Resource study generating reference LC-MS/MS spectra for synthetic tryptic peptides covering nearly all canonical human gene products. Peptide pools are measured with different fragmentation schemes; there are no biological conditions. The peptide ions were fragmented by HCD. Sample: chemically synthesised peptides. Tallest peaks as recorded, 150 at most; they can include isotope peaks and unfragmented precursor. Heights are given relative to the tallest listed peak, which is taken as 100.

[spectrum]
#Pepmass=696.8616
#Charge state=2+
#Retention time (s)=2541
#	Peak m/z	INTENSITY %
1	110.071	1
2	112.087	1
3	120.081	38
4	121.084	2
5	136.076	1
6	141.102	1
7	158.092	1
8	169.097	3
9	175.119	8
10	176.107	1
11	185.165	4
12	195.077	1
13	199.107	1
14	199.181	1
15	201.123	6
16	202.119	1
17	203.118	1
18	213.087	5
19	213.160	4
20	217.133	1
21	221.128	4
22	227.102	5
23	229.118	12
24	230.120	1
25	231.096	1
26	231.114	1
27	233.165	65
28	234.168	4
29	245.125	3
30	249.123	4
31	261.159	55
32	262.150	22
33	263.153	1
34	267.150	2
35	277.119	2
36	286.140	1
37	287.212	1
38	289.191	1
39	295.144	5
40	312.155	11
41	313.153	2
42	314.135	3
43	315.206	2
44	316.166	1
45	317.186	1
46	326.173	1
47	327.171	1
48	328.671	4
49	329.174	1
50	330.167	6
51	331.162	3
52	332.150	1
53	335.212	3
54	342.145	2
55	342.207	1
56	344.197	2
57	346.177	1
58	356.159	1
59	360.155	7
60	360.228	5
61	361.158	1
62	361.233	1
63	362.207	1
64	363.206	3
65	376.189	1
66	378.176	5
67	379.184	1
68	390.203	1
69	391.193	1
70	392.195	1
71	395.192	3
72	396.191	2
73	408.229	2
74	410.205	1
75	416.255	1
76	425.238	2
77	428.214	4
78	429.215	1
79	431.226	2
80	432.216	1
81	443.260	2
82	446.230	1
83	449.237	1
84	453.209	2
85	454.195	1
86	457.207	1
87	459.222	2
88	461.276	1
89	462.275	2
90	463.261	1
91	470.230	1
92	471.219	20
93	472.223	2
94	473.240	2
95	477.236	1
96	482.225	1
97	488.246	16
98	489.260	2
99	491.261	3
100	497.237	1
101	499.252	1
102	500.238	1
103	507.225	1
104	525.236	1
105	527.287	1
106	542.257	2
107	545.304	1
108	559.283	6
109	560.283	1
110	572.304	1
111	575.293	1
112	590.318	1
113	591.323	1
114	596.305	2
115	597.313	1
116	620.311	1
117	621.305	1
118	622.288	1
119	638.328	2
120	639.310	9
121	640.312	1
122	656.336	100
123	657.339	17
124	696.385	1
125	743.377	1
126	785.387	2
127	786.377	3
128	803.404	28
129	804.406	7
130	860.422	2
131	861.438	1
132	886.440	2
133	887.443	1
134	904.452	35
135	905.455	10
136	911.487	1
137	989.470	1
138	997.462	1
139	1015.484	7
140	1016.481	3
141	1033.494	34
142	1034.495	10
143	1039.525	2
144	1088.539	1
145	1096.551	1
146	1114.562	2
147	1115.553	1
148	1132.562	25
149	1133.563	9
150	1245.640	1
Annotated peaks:
656.34	y6
233.17	a2
261.16	b2
120.08	immonium F
904.45	y8
1033.49	y9
803.40	y7
1132.56	y10
262.15	y2
471.22	y4-NH3
657.34	y6 isotope
488.25	y4
229.12	VE internal
312.16	VET-H2O internal
1034.50	y9 isotope
905.46	y8 isotope
1133.56	y10 isotope
639.31	y6-NH3
175.12	y1
804.41	y7 isotope
1015.48	y9-H2O
330.17	VET internal
559.28	y5
201.12	VE-CO internal
360.23	b3
213.09	ET-H2O internal
227.10	PE internal
185.17	LV-CO internal
328.67	y6^2+
213.16	LV internal
234.17	a2 isotope
221.13	TF-CO internal
249.12	TF internal
245.13	y2-NH3
169.10	PA internal
1016.48	y9-H2O isotope
314.14	PES internal
786.38	y7-NH3
395.19	PAPE internal
638.33	y6-H2O
472.22	y4-NH3 isotope
1114.56	y10-H2O
542.26	y5-NH3
886.44	y8-H2O
785.39	y7-H2O
121.08	immonium F isotope
572.30	b5-H2O
141.10	PA-CO internal
640.31	y6-NH3 isotope
231.10	ET internal
329.17	y6^2+ isotope
231.11	TF-H2O internal
1245.64	y11
560.28	y5 isotope
199.11	PE-CO internal
158.09	y1-NH3
263.15	y2 isotope
316.17	FPA internal
482.23	PAPES internal
391.19	y3
590.32	b5
230.12	VE internal isotope
477.24	VETF internal
112.09	immonium R-NH3
361.23	b3 isotope
470.23	y4-H2O
346.18	TFP internal
887.44	y8-H2O isotope
Proposed sequence: FLVETFPAPESR - almost certain, 99%
Modifications: none
Chemical formula: C65H97N15O19
Calculated mass: 1391.7085 Da
Precursor error: +0.1 ppm
Order not fixed by the main ion series: none